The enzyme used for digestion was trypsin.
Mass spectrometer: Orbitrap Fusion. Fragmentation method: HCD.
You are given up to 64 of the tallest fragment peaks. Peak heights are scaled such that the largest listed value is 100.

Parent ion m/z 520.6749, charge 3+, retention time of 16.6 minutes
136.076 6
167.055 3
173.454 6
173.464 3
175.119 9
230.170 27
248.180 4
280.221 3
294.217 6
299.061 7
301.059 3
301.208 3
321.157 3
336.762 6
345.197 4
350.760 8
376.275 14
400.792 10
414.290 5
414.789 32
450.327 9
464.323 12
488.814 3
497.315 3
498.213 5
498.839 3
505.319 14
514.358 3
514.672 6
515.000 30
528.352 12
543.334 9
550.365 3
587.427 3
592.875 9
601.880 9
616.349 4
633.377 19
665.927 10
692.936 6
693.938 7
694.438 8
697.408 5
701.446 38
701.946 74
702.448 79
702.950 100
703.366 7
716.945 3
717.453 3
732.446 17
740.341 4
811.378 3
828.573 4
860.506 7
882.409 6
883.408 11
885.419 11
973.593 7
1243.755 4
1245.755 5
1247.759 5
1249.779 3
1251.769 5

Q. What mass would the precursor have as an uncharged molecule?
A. Applying (m/z − 1.00728) × 3 yields 1559.003 Da.

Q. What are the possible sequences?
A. [TMT6plex]-K[TMT6plex]LQVQEK[TMT6plex]
P(correct): 0.99
Close rivals: n/a

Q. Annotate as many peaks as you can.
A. b3(2+) at 414.789, parent-NH3(3+) at 515.000, cleaved tag at 230.170, y3 at 633.377, y4 at 732.446, y1 at 376.275, y2 at 505.319, b5(2+) at 528.352, b4(2+) at 464.323, b6(2+) at 592.875, b2(2+) at 350.760, y5 at 860.506, y6 at 973.593, parent-H2O(3+) at 514.672, b1(2+) at 294.217, b3 at 828.573, y3-NH3 at 616.349, b1 at 587.427

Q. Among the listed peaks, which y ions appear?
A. y1, y2, y3, y4, y5 and y6.

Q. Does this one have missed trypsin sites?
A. 1 found, after K1.